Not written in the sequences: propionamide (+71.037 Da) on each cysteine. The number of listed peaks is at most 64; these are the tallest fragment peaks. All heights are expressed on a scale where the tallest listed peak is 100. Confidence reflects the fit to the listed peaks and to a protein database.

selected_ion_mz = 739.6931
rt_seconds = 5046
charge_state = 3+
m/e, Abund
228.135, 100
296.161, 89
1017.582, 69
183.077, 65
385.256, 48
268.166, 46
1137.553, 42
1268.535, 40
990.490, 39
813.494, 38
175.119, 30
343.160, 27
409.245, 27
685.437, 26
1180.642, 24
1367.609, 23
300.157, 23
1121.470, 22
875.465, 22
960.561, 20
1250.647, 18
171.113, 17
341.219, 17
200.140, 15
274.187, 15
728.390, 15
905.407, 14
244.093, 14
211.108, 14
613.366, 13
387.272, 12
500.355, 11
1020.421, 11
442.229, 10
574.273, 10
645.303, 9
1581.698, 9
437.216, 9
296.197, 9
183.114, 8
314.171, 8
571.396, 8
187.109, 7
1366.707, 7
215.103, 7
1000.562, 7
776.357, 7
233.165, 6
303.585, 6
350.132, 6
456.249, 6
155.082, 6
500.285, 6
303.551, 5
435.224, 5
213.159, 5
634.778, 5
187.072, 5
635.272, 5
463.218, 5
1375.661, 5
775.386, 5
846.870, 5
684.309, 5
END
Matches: {"[Formyl]-GPLLVQDVVFTDEMAHFDR": "good"}
Mods: formylation on the N-terminus
Elemental formula: C99H149N25O31S
Monoisotopic mass: 2216.0572 Da
Precursor error: +0.1 ppm
Bonds covered: 13 of 18
Neutral mass: 2216.057 Da
Stretches of unproven order: G1-P2, V5-Q6, D7-V8, D12-E13, F17-D18
Fragment matches: {"296.161": "b3", "183.077": "b2", "268.166": "a3", "1268.535": "y10", "175.119": "y1", "343.160": "internal-VQD", "409.245": "b4", "1367.609": "y11", "1121.470": "y9", "341.219": "internal-LVQ", "1020.421": "y8", "442.229": "internal-VQDV", "574.273": "y4", "645.303": "y5", "1581.698": "y13", "437.216": "y3", "314.171": "internal-DVV", "776.357": "y6", "456.249": "internal-LVQD", "155.082": "a2", "634.778": "y10^2", "463.218": "internal-VFTD", "846.870": "y14-NH3^2", "684.309": "y11^2"}

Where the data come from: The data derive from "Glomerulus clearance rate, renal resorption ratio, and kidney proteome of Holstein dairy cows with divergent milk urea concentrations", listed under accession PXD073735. The sample was prepared from Bos taurus. Sample conditions: strain: German Holstein; material: kidney cortex and medulla; medium: total mixed ration, 15% crude protein. Proteolytic enzyme: trypsin. Note that the instrument was Q Exactive HF.